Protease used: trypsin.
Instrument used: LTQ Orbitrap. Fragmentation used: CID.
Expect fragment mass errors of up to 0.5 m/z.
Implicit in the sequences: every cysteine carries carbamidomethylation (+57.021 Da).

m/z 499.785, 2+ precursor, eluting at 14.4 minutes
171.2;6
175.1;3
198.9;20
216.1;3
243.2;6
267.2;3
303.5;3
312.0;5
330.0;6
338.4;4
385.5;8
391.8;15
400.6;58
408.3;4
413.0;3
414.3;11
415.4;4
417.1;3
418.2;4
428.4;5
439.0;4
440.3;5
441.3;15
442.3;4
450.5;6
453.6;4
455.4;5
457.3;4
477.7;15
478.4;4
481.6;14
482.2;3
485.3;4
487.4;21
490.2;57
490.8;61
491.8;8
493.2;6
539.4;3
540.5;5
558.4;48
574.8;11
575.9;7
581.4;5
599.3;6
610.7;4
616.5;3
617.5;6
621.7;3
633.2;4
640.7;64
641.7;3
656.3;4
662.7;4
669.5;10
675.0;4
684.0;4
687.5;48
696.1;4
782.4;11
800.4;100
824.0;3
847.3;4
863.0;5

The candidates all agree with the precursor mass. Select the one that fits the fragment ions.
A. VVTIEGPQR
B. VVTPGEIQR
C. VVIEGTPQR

C

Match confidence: 99%
Peak assignments: y1 175.1 | y5 558.4 | y6 687.5 | y7 800.4 | b2 198.9 | b4 441.3 | b6 599.3 | y6-H2O 669.5 | y7-H2O 782.4 | y7-H2O(2+) 391.8 | b6-H2O 581.4 | a2 171.2 | y7(2+) or y3 400.6 | parent-H2O(2+) 490.8 | b4 M+1 442.3